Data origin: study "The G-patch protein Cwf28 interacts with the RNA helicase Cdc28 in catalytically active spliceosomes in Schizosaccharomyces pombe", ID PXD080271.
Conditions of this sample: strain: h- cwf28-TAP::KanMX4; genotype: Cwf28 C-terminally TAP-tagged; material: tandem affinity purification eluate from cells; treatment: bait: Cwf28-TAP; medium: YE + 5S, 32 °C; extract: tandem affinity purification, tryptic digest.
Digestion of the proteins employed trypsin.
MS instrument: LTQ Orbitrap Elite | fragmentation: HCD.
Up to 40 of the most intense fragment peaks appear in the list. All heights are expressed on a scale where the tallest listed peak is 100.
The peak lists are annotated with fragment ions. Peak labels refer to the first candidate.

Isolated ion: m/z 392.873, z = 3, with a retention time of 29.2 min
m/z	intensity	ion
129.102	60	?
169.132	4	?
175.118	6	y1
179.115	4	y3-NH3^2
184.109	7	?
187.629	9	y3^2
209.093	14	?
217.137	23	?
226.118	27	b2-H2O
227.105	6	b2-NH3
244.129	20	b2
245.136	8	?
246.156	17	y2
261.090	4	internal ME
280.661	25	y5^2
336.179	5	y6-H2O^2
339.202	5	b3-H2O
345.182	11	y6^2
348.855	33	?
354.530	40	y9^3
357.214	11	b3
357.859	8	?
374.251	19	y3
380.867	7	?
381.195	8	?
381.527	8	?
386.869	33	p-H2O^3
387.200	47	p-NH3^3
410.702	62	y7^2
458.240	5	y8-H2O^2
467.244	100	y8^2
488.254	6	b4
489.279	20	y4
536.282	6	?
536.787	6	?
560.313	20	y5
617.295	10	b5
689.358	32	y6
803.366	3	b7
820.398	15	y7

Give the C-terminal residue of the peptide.
R, that is, arginine.

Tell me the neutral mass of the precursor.
That works out to 1175.597 Da: (m/z − 1.00728) × 3.

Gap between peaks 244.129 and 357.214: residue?
With a residue mass of 113.084, leucine or isoleucine (L/I) matches the gap of 113.085.

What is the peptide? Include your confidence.
DKIMEADKAR [very strong, 99%]